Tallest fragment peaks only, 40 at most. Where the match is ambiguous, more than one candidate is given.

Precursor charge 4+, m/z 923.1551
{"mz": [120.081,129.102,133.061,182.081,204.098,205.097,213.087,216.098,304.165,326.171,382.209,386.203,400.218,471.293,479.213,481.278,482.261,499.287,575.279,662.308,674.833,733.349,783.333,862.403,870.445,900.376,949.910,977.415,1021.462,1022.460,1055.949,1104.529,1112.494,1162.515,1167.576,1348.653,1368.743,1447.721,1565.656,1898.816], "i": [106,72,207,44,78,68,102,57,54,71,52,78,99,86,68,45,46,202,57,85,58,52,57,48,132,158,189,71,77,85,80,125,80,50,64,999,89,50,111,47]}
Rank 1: DSKAPKPEDIDEEDDDVPDLVENFDEASKNEAN
How sure: strong
Modified residues: none
Bond coverage: 10 of 32
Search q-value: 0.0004
Observed mass: 3688.591 Da
Assignments: y1 133.06; y2 204.10; y5 575.28; y6 662.31; y7 733.35; y9 977.42; b16^2+ 900.38; b17 1898.82; b17^2+ 949.91; b19^2+ 1055.95; b20^2+ 1112.49; PDL internal 326.17; F immonium 120.08

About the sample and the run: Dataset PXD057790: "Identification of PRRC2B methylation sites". Sample from Homo sapiens. Sample details: strain: HEK 293T; extract: chymotrypsin digest. The digestion used chymotrypsin. For these measurements the instrument was Q Exactive and fragmentation was done by HCD.